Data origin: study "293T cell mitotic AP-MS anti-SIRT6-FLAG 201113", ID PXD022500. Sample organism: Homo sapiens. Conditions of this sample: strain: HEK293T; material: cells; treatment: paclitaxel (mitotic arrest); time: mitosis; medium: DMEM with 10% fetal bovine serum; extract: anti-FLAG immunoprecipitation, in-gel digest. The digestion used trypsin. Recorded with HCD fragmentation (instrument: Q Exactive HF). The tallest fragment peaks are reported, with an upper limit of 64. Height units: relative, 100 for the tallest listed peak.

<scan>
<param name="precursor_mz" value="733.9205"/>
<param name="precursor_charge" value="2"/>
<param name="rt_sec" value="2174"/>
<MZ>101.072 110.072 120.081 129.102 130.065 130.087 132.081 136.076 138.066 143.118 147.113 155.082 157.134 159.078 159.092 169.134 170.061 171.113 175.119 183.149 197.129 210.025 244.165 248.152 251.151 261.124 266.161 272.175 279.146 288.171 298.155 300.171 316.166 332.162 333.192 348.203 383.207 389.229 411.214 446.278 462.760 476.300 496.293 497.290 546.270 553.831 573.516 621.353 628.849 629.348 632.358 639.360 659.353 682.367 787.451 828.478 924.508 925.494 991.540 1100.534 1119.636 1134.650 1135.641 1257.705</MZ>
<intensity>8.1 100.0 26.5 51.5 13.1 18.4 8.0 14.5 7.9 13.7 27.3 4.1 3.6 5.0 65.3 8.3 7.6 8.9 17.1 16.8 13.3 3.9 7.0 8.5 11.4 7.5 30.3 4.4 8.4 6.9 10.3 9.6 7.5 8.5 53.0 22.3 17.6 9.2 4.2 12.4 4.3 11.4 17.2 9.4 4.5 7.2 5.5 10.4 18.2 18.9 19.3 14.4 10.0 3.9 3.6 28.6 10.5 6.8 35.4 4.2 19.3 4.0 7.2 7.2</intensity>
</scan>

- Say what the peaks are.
  110.072 (imm(H)) | 129.102 (y1-H2O) | 130.087 (y1-NH3) | 136.076 (imm(Y)) | 147.113 (y1) | 159.092 (imm(W)) | 169.134 (int PV-CO) | 183.149 (a2) | 197.129 (int PV) | 251.151 (int LH) | 261.124 (int YP) | 266.161 (int HK) | 272.175 (int WL-CO) | 300.171 (int WL) | 316.166 (y2-NH3) | 333.192 (y2) | 348.203 (b3) | 383.207 (int PVW) | 446.278 (y3) | 476.300 (b4) | 496.293 (int PVWL) | 546.270 (int YPVW) | 621.353 (b5-H2O) | 628.849 (y9^2) | 629.348 (y9^2 M+1) | 632.358 (y4) | 639.360 (b5) | 682.367 (int PVWLW) | 828.478 (y6) | 991.540 (y7) | 1119.636 (y8) | 1134.650 (b9)

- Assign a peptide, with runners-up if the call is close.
  PLHKYPVWLWK (0.99)

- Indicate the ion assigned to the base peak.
  The signal at m/z 110.072 corresponds to imm(H), namely the immonium ion of histidine.

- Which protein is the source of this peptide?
  Large ribosomal subunit protein bL28m (MRPL28, Q13084), residues 2 to 12.